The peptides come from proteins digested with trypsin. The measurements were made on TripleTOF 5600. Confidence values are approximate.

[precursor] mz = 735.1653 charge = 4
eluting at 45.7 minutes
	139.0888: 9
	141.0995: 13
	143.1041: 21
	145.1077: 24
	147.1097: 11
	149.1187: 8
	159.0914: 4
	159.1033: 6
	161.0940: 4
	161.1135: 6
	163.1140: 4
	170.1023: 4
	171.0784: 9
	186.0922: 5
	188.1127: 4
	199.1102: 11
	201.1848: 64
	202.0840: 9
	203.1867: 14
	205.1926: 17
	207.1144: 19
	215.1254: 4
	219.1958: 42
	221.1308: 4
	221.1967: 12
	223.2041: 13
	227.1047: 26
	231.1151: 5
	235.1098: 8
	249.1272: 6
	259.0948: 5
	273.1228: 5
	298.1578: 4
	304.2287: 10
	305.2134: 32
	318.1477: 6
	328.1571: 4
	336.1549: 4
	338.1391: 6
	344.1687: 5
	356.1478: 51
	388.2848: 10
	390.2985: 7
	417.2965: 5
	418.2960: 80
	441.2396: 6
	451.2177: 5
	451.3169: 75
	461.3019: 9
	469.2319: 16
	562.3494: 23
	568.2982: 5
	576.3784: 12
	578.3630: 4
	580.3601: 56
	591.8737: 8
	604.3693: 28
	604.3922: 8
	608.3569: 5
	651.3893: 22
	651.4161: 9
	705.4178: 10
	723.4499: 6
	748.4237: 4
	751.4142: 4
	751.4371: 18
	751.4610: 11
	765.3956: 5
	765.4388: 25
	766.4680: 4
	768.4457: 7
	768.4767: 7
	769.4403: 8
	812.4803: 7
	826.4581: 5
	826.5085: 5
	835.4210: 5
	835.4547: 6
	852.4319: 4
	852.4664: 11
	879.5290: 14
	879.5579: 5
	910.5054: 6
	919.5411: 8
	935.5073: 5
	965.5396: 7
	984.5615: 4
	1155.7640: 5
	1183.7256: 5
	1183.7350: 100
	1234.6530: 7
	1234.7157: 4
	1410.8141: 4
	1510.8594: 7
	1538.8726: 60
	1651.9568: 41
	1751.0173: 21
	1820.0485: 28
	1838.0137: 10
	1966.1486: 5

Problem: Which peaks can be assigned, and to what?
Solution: [(451.32, "y(1) +K(itraq8)"), (580.36, "y(2) +E"), (651.39, "y(3) +A"), (765.44, "y(4) +N"), (852.47, "y(5) +S"), (418.30, "b(1) +(itraq8)-L"), (604.37, "b(2) +W"), (751.44, "b(3) +F"), (1183.74, "b(4) +K(itraq8)"), (705.42, "b(6)(2+) +PE"), (1538.87, "b(7) +E"), (1651.96, "b(8) +L"), (1751.02, "b(9) +V"), (919.54, "b(10)(2+) +S"), (562.35, "y(2)-18"), (748.42, "y(4)-17"), (835.45, "y(5)-17"), (935.51, "y(6)-18"), (1820.05, "b(10)-18"), (984.56, "b(11)-17(2+)"), (390.30, "a(1)"), (576.38, "a(2)"), (723.45, "a(3)"), (336.15, "internal SFT"), (159.09, "W immonium")]

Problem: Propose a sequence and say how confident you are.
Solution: (itraq8)-LWFK(itraq8)PEELVSFTSNAEK(itraq8), 0.99

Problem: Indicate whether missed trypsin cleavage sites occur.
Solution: Missed sites: 0.